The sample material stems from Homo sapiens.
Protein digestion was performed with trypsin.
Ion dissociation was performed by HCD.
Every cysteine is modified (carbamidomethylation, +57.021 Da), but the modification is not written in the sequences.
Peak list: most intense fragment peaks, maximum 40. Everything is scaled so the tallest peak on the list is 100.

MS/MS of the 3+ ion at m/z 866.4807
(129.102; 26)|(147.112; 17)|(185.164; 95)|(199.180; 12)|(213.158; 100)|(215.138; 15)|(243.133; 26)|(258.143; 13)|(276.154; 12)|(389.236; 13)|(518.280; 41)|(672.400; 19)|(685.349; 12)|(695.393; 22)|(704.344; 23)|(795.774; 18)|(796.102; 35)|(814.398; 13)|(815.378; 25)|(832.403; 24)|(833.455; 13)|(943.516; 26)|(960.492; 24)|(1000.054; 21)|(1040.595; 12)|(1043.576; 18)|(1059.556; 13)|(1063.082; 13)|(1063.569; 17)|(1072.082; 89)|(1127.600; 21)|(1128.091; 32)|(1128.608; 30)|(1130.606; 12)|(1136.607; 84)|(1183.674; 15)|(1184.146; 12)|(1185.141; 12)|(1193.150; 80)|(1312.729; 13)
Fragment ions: 147.112: y1 +K, 276.154: y2 +E, 389.236: y3 +I, 518.280: y4 +E, 704.344: y6 +AD, 832.403: y7 +Q, 960.492: y8 +K, 1059.556: y9 +V, 1130.606: y10 +A, 943.516: y17 2+, 1000.054: y18 2+ +I, 1043.576: y19 2+ +S, 1072.082: y20 2+ +G, 1136.607: y21 2+ +E, 1193.150: y22 2+ +I, 213.158: b2 +VL, 1040.595: b20 2+, 129.102: y1-H2O, 258.143: y2-H2O, 814.398: y7-H2O, 815.378: y7-NH3, 1063.082: y20-H2O 2+, 1063.569: y20-NH3 2+, 1127.600: y21-H2O 2+, 1128.091: y21-NH3 2+, 1184.146: y22-H2O 2+, 185.164: a2, 215.138: internal IE-CO, 243.133: internal IE
Interpretation: VLIEGSINSVRVSIAVKQADEIEK
How sure: 99%
Formula: C113H197N31O38; Explained intensity: 82%; Backbone bonds with an ion: 15 of 23; Species: Homo sapiens; Residues the ladder does not order: V1-L2, N8-I14, A19-D20